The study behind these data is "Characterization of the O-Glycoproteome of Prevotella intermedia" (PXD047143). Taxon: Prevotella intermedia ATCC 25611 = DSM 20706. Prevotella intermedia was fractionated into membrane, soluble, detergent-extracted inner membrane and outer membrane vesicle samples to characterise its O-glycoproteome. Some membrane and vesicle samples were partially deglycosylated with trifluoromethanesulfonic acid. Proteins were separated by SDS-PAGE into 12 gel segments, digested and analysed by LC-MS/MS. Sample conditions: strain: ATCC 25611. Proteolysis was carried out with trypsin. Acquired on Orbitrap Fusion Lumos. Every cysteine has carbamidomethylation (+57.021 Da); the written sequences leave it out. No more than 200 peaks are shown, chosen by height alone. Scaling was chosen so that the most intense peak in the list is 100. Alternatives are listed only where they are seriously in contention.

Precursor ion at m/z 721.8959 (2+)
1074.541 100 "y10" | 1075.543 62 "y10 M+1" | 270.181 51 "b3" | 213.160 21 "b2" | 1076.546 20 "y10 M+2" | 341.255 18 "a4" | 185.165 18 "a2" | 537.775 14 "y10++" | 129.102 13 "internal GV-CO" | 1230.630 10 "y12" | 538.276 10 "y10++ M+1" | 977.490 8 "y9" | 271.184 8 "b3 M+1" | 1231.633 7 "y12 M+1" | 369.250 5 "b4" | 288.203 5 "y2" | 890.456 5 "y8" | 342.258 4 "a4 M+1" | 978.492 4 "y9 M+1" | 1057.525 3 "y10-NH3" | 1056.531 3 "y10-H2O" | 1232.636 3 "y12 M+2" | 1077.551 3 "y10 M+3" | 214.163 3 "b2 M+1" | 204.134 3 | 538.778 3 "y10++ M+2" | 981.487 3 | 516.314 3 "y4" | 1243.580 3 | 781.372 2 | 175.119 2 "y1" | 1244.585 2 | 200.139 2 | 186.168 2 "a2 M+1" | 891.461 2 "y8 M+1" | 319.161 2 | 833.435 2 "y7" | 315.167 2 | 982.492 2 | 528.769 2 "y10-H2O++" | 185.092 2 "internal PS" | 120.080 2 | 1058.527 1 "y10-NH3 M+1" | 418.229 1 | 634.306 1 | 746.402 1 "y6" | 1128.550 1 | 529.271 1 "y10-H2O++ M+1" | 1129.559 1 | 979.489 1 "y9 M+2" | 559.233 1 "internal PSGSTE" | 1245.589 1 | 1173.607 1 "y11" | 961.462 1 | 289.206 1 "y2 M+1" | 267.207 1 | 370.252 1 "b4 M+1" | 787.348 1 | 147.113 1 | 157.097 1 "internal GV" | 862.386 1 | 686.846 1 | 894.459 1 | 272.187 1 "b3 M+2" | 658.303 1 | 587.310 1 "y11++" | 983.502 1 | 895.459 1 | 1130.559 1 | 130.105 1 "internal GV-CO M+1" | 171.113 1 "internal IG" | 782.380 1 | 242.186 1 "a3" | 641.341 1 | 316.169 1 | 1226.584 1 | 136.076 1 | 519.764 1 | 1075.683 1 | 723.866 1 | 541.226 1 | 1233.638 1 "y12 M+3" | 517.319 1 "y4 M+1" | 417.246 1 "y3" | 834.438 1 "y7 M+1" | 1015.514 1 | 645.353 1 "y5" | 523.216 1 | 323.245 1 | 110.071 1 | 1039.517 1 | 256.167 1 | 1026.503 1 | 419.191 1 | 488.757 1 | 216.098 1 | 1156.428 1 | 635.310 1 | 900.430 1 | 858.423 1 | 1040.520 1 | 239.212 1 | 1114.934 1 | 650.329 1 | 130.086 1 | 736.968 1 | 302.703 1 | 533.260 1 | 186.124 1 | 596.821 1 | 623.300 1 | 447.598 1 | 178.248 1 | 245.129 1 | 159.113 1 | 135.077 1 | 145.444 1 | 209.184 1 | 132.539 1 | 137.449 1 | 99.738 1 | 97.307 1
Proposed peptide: VIGVPSGSTEVELR - 0.99
Formula: C62H107N17O22
Calculated mass: 1441.7777 Da
Error: -0.3 ppm
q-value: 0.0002
Protein: Cell shape-determining protein MreB (mreB, A0A0S3ULS5)
Protein's organism: Prevotella intermedia
Observed mass: 1441.777 Da
Peptide ends: one end was not made by the enzyme